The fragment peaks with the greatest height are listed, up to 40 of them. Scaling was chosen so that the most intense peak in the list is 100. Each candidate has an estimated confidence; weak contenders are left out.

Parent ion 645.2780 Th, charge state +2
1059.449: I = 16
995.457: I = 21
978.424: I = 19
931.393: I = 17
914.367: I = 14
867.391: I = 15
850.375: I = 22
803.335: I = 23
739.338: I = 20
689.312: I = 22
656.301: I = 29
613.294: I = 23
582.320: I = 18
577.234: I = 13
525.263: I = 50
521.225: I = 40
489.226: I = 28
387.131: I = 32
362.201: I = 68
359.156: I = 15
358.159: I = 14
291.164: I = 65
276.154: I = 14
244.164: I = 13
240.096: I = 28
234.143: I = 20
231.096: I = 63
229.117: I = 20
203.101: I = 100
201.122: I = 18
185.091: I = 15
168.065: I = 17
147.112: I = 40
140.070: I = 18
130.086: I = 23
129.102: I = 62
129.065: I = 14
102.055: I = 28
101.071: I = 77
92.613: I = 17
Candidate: TEQQM[+15.9949]MYAGSK [probable, 95%]
Modified residues: oxidation on M5; Formula: C52H84N14O20S2; Calculated monoisotopic mass: 1288.5428 Da; Error: -1.0 ppm; Species: Sparus aurata; Measured neutral mass: 1288.541 Da; Order taken from the database: T1-E2
Ion assignments: y1 (147.112); y2 (234.143); y3 (291.164); y4 (362.201); y5 (525.263); y6 (656.301); y7 (803.335); y8 (931.393); y9 (1059.449); b2 (231.096); b3 (359.156); y1-H2O (129.102); y1-NH3 (130.086); y7-CH4SO (739.338); y8-CH4SO (867.391); y8-NH3 (914.367); y9-CH4SO (995.457); y9-H2O++ (521.225); a2 (203.101); int AG (129.065); imm Q (101.071); imm E (102.055)

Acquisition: The specimen is from Sparus aurata. Experimental condition: material: skin mucus; treatment: hypoxia. enzyme=trypsin. Instrument of acquisition: Q Exactive.